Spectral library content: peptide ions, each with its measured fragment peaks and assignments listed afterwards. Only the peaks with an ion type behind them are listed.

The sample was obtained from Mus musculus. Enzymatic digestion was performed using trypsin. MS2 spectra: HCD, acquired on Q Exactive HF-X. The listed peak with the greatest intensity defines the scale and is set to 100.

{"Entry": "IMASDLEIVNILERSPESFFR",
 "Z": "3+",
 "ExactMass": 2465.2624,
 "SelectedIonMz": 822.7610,
 "masses": [175.119,201.124,217.137,228.135,229.119,245.132,316.170,342.203,387.185,405.147,445.196,513.261,518.232,556.288,634.329,747.887,797.423,853.965,918.486,975.030,1032.541,1033.044,1076.058,1111.581,1177.103,1477.753,1478.755],
 "heights": [11,5,62,7,4,33,6,2,2,2,3,2,4,7,2,6,16,24,31,26,17,26,40,100,23,2,3],
 "ion": ["y1","DL-CO internal","a2","NI internal","DL internal","b2","b3","EIV internal","ASDL internal","MASD internal","SDLE internal","y8^2","b5","y4","y10^2","y12^2","y13^2","y14^2","y15^2","y16^2","y17^2","y17^2 13C","y18^2","y19^2","y20^2","y12-NH3","y12-NH3 13C"]}
Estimated confidence: 99%

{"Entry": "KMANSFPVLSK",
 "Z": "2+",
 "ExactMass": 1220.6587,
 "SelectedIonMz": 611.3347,
 "masses": [86.097,120.081,129.102,147.113,234.145,310.210,347.229,543.351,777.449,875.443,962.531,1093.567],
 "heights": [53,20,100,33,29,4,10,19,4,8,12,7],
 "ion": ["imm(L/I)","imm(F)","y1-H2O","y1","y2","PVL internal","y3","y5","y7","b8","y9","y10"]}
Estimated confidence: 99%

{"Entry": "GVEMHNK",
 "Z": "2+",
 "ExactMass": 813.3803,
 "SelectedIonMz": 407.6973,
 "masses": [72.082,84.045,84.082,102.056,110.072,129.103,147.113,157.097,252.109,261.156,269.106,320.647,398.150,398.217,529.255,640.285,658.298],
 "heights": [17,7,36,10,19,100,10,13,4,7,3,4,4,6,4,3,7],
 "ion": ["imm(V)","imm(E-H2O)","imm(K-NH3)","imm(E)","imm(H)","a2","y1","b2","HN internal","y2","MH internal","y5-H2O^2","EMH internal","y3","y4","y5-H2O","y5"]}
Estimated confidence: 99%

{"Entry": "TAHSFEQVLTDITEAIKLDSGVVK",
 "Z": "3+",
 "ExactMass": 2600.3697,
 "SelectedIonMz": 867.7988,
 "masses": [246.181,310.151,314.171,397.182,450.715,489.304,507.257,526.239,544.243,586.325,604.334,630.372,717.420,845.513,900.417,958.603,1029.639,1259.717,1487.825,1588.880,1701.938],
 "heights": [30,53,16,23,16,31,14,18,17,11,21,16,39,100,65,30,31,42,16,22,14],
 "ion": ["y2","b3","EAI internal","b4","b8^2","y5","b9^2","b5-H2O","b5","y6-H2O","y6","y12^2","y7","y8","b8","y9","y10","y12","y14","y15","y16"]}
Estimated confidence: 99%

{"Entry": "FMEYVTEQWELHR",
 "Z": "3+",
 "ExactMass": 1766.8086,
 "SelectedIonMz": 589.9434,
 "masses": [136.076,159.091,175.119,251.121,265.118,279.116,293.113,312.179,341.146,359.156,408.156,424.154,425.261,549.770,554.305,740.383,851.410,997.488,1081.508,1098.531,1197.603,1360.672],
 "heights": [43,22,58,100,41,26,30,24,15,7,11,11,45,16,34,51,14,22,8,60,15,3],
 "ion": ["imm(Y)","imm(W)","y1","a2","EY-CO internal","b2","EY internal","y2","TEQ-H2O internal","TEQ internal","b3","MEY internal","y3","y8^2","y4","y5","y6-NH3","y7","y8-NH3","y8","y9","y10"]}
Estimated confidence: 99%